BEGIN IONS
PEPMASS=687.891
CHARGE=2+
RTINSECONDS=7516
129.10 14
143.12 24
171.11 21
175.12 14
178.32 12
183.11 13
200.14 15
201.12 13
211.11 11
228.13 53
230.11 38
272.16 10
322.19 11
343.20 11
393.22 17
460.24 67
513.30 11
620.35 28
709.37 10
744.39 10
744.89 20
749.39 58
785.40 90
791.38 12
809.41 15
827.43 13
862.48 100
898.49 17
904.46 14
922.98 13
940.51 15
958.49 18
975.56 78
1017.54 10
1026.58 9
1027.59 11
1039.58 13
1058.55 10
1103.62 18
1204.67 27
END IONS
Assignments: y1 = 175.12, y2 = 322.19, y3 = 393.22, y5 = 620.35, y6 = 749.39, y7 = 862.48, y8 = 975.56, y9 = 1103.62, y10 = 1204.67, b2 = 171.11, b3 = 272.16, b5 = 513.30, a2 = 143.12, internal VT-H2O = 183.11, internal NL-CO = 200.14, internal VT = 201.12, internal NL = 228.13, internal TQ = 230.11, internal TQL = 343.20
Top hit: AVTQLLENLAFR [50%]; AVTQLLENIAFR [50%]
These differ only by I and L, which have the same mass.
Observed mass: 1373.767 Da

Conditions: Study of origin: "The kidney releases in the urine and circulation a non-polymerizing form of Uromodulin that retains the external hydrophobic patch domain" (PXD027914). Conditions of this sample: organism: Homo sapiens; method: Orbitrap Fusion Lumos, trypsin digest, EThcD. The proteins had been digested by trypsin. The method of fragmentation was HCD.